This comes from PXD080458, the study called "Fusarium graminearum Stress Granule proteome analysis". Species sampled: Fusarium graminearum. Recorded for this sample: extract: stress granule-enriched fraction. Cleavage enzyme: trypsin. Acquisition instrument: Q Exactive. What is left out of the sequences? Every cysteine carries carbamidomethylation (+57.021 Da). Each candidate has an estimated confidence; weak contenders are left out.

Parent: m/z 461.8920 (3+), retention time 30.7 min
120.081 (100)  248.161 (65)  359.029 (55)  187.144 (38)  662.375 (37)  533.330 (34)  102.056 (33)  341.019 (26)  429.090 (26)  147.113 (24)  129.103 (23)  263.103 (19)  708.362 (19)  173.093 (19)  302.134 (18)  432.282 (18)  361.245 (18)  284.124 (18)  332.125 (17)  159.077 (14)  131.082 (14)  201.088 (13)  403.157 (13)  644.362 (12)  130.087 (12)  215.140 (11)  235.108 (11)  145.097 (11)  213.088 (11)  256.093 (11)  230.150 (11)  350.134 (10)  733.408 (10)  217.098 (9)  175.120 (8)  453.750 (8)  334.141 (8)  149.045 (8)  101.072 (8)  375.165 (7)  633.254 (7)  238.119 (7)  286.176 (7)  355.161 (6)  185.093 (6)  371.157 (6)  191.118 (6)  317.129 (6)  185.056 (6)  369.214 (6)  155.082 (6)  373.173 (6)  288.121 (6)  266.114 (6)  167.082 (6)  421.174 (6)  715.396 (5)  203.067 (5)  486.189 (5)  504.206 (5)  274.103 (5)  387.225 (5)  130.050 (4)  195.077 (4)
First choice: FDSAETAETAITK [confident]
Mods: none
Elemental formula: C59H94N14O24
Matched intensity: 71%
Bonds covered: 10 of 12
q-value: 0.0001
Protein's organism: Gibberella zeae
Neutral mass: 1382.654 Da
Fragment matches: 102.06 immonium E; 120.08 immonium F; 129.10 y1-18; 130.09 y1-17; 131.08 internal SA-28; 145.10 internal TA-28; 147.11 y1; 155.08 internal TA-18; 159.08 internal SA; 173.09 internal TA; 185.06 internal DS-18; 187.14 internal IT-28; 201.09 internal AE; 203.07 internal DS; 215.14 internal IT; 230.15 y2-18; 235.11 a2; 248.16 y2; 256.09 internal DSA-18; 263.10 b2; 274.10 internal DSA; 284.12 internal AET-18; 286.18 internal TAI; 288.12 internal SAE; 302.13 internal AET; 332.13 b3-18; 350.13 b3; 361.25 y3; 373.17 internal AETA; 387.23 internal TAIT; 421.17 b4; 432.28 y4; 533.33 y5; 633.25 b6-18; 644.36 y6-18; 662.38 y6; 715.40 y7-18; 733.41 y7